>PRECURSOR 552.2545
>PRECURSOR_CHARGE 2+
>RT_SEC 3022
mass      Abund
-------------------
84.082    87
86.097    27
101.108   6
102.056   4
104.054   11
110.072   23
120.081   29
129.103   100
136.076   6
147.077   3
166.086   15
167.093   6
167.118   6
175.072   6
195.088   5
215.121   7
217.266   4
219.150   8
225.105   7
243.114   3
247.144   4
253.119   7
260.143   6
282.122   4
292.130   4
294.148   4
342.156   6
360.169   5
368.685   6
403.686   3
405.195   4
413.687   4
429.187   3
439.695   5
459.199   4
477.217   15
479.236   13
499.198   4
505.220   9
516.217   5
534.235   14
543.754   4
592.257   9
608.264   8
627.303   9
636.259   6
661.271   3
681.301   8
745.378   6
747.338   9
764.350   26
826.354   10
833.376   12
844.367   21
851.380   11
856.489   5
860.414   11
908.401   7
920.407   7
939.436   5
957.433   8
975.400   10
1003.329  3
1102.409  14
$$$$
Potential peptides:
1. KMYFGHSSF (confidence 0.99)
Calculated monoisotopic mass: 1102.4906 Da | Explained intensity: 55% | Cleavages seen: 8 of 8 | Protein match: Bifunctional 3'-5' exonuclease/ATP-dependent helicase WRN (WRN, Q14191) | Protein positions: 541-549 | Measured neutral mass: 1102.494 Da
Peak annotations: {"166.086": "y1", "253.119": "y2", "477.217": "y4", "534.235": "y5", "681.301": "y6", "844.367": "y7", "975.400": "y8", "260.143": "b2", "627.303": "b5", "764.350": "b6", "851.380": "b7", "459.199": "y4-H2O", "516.217": "y5-H2O", "826.354": "y7-H2O", "413.687": "y7-H2O++", "243.114": "b2-NH3", "405.195": "b3-H2O", "747.338": "b6-NH3", "833.376": "b7-H2O", "920.407": "b8-H2O", "101.108": "a1", "282.122": "internal GHS", "342.156": "internal FGH", "429.187": "internal FGHS", "499.198": "internal MYFG", "505.220": "internal YFGH", "84.082": "Imm-K-NH3", "104.054": "Imm-M", "110.072": "Imm-H", "120.081": "Imm-F", "136.076": "Imm-Y"}

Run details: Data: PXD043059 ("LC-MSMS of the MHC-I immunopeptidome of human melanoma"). Sample: Homo sapiens. Sample details: extract: MHC class I immunoprecipitated peptides. Keep in mind that nobody digested this sample with a protease before measuring it. Measured on orbitrap.